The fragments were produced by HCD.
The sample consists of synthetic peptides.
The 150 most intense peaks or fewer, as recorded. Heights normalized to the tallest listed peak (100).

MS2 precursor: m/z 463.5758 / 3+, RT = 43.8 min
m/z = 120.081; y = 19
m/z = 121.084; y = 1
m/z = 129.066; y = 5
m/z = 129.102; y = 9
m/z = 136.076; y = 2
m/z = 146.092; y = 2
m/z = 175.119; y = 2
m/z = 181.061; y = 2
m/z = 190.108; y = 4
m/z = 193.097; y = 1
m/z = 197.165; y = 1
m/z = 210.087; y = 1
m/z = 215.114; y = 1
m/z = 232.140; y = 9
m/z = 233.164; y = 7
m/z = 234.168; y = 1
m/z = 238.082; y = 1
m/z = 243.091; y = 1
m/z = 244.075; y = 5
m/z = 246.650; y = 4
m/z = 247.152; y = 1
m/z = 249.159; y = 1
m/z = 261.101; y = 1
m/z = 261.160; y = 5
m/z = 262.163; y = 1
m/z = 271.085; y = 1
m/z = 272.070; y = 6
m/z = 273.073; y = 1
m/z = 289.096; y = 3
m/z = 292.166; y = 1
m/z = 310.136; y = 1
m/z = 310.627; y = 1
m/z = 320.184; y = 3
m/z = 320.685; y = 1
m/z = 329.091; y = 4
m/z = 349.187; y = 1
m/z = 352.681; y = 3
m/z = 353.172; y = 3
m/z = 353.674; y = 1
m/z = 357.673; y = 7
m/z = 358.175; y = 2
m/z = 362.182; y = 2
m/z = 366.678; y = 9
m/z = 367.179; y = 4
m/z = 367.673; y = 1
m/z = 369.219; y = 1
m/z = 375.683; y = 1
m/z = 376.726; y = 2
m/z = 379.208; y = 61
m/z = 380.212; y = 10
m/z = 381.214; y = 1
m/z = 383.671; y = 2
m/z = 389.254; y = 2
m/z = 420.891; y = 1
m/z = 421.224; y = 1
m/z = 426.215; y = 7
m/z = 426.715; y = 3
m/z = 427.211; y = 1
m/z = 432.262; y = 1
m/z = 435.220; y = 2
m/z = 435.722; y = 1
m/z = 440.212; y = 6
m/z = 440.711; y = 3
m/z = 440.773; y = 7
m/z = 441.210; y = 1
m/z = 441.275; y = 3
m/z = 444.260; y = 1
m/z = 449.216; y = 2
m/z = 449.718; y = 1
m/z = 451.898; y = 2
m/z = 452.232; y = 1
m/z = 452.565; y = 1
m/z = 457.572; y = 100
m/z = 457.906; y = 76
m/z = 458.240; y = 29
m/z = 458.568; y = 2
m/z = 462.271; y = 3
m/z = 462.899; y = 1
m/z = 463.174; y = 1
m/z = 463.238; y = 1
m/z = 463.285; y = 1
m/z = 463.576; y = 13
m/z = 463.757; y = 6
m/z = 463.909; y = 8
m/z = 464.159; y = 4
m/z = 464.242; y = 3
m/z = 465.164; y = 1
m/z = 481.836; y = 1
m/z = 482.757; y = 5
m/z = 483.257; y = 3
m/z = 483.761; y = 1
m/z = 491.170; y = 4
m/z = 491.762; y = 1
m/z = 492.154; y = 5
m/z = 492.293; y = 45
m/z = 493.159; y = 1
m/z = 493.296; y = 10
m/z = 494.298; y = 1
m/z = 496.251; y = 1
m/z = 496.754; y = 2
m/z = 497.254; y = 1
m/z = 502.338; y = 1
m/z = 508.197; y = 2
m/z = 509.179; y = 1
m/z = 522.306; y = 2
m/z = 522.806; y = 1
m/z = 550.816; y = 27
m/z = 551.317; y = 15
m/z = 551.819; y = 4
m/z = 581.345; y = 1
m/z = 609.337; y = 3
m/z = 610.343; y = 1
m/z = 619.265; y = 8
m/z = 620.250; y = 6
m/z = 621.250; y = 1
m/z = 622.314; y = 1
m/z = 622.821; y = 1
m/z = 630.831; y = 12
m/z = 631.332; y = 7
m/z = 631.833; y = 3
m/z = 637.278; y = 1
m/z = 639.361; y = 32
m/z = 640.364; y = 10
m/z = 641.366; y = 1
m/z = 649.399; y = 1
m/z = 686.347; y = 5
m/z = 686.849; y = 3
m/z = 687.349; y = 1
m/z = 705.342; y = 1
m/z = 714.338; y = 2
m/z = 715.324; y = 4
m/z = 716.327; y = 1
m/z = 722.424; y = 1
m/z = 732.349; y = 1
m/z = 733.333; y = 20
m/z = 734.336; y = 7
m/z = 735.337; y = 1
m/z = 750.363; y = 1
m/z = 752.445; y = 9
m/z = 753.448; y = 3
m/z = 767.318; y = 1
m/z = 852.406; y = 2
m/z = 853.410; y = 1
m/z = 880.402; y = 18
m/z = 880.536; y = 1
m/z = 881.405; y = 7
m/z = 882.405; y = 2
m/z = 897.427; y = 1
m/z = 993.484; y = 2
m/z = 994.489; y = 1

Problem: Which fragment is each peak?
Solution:
- 457.572: precursor-H2O³⁺
- 457.906: precursor-H2O³⁺+i
- 379.208: y3
- 492.293: y4
- 639.361: y5
- 458.240: precursor-H2O³⁺+2i
- 550.816: y9²⁺
- 733.333: b6-NH3
- 120.081: immonium F
- 880.402: b7-NH3
- 551.317: y9²⁺+i
- 463.576: precursor³⁺
- 630.831: y10²⁺
- 640.364: y5+i
- 380.212: y3+i
- 493.296: y4+i
- 366.678: b6-H2O²⁺
- 752.445: y6
- 232.140: y2
- 463.909: precursor³⁺+i
- 619.265: b5-H2O
- 881.405: b7-NH3+i
- 440.773: y7²⁺
- 631.332: y10²⁺+i
- 233.164: internal-LF-CO
- 734.336: b6-NH3+i
- 620.250: b5-NH3
- 272.070: b2-NH3
- 440.212: b7-H2O²⁺
- 492.154: b4-NH3
- 261.160: internal-LF
- 246.650: y4²⁺
- 329.091: b3-NH3
- 491.170: b4-H2O
- 551.819: y9²⁺+2i
- 367.179: b6-H2O²⁺+i
- 190.108: y3²⁺
- 320.184: y5²⁺
- 464.242: precursor³⁺+2i
- 753.448: y6+i
- 462.271: internal-GYKL
- 440.711: b7-H2O²⁺+i
- 441.275: y7²⁺+i
- 289.096: b2
- 631.833: y10²⁺+2i
- 522.306: y8²⁺
- 175.119: y1
- 882.405: b7-NH3+2i
- 496.754: b8-H2O²⁺
- 993.484: b8-NH3
- 376.726: y6²⁺
- 449.216: b7²⁺
- 389.254: internal-KLF
- 362.182: y3-NH3
- 136.076: immonium Y
- 509.179: b4
- 637.278: b5
- 621.250: b5-NH3+i
- 121.084: immonium F+i
- 735.337: b6-NH3+2i
- 320.685: y5²⁺+i
- 622.314: y10-NH3²⁺
- 247.152: y4²⁺+i
- 502.338: internal-KLFI
- 497.254: b8-H2O²⁺+i
- 292.166: internal-YK
- 420.891: y10³⁺
- 441.210: b7-H2O²⁺+2i
- 349.187: internal-GYK
- 897.427: b7
- 493.159: b4-NH3+i
- 310.136: b5-H2O²⁺
- 522.806: y8²⁺+i
- 494.298: y4+2i
- 375.683: b6²⁺
- 261.101: a2
- 732.349: b6-H2O
- 641.366: y5+2i
- 750.363: b6
- 994.489: b8-NH3+i
- 271.085: b2-H2O
- 215.114: y2-NH3
- 234.168: internal-LF-CO+i
- 310.627: b5-NH3²⁺
- 880.536: y7
- 381.214: y3+2i
- 273.073: b2-NH3+i
- 432.262: y7-NH3²⁺
- 449.718: b7²⁺+i
- 421.224: y10³⁺+i
- 262.163: internal-LF+i
- 622.821: y10-NH3²⁺+i

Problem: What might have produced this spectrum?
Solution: QC[Carbamidomethyl]GYKLFIFGR
Probability correct: 99%